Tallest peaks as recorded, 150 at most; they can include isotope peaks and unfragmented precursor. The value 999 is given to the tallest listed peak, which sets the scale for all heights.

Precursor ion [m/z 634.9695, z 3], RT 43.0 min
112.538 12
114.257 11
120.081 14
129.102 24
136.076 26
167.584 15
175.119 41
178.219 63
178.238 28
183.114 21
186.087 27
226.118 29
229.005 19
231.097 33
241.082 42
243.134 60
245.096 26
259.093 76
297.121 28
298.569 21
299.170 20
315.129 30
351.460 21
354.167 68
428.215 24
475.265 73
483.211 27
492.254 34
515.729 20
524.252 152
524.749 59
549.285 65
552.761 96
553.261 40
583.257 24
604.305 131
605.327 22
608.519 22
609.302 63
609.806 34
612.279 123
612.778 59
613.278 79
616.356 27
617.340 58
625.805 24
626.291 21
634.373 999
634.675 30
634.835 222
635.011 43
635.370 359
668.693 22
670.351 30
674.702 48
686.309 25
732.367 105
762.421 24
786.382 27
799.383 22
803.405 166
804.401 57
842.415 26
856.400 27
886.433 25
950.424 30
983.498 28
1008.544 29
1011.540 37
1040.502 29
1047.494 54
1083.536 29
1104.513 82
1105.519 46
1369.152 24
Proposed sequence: EELEGQLGPM(ox)AQETQAR, probability 99%
Modifications: oxidation on M10
Precursor mass error: +4.1 ppm
Explained intensity: 39%
Neutral mass: 1901.887 Da
Identified fragments: y7 803.405; y9^2+ 524.252; y5 604.305; y6 732.367; y10^2+ 552.761; y10 1104.513; b2 259.093; y4 475.265; b3-H2O 354.167; y11^2+ 609.302; EL internal 243.134; y9^2+ 13C 524.749; y9 1047.494; y10 13C 1105.519; b2-H2O 241.082; y1 175.119; y10^2+ 13C 553.261; y11^2+ 13C 609.806; y9-CH4SO^2+ 492.254; a2 231.097; EGQ internal 315.129; y8 950.424; EGQ-H2O internal 297.121; y9-CH4SO 983.498; b8 856.400; y7-NH3 786.382; GQ internal 186.087; b4-H2O 483.211; PM(ox) internal 245.096; b6 686.309; LEGQ internal 428.215; b7 799.383; y9-NH3^2+ 515.729; GQL internal 299.170

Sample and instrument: Digestion protease: trypsin. The fragmentation method was HCD, and the measurements were made on Orbitrap Fusion Lumos.